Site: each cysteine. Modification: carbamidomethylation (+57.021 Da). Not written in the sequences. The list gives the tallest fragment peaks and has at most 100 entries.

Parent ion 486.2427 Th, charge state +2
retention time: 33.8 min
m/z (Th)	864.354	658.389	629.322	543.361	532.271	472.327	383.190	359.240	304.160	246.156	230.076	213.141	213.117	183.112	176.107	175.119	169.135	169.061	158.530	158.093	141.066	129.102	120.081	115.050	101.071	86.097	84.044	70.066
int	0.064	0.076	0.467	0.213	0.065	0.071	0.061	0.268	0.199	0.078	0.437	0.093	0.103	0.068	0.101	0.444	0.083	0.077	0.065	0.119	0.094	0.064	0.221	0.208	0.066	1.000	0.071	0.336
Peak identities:
70.066 immonium P
84.044 immonium E-H2O
86.097 immonium L/I
115.050 b2+
158.093 y1-NH3+
175.119 y1+
230.076 b3+
304.160 y2+
383.190 GDLP internal
532.271 y4+
629.322 y5+
First choice: GGDLPVEER, probability 99%
Precursor mass error: -1.2 ppm | Matched intensity: 65% | Cleavages seen: 6 of 8 | Order not fixed by the main ion series: V6-E7

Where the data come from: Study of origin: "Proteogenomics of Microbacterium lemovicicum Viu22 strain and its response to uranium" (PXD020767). Sample from Microbacterium sp. LEw-1055. Sample details: strain: Viu22. Peptides were generated by digestion with trypsin. Acquired on Q Exactive HF.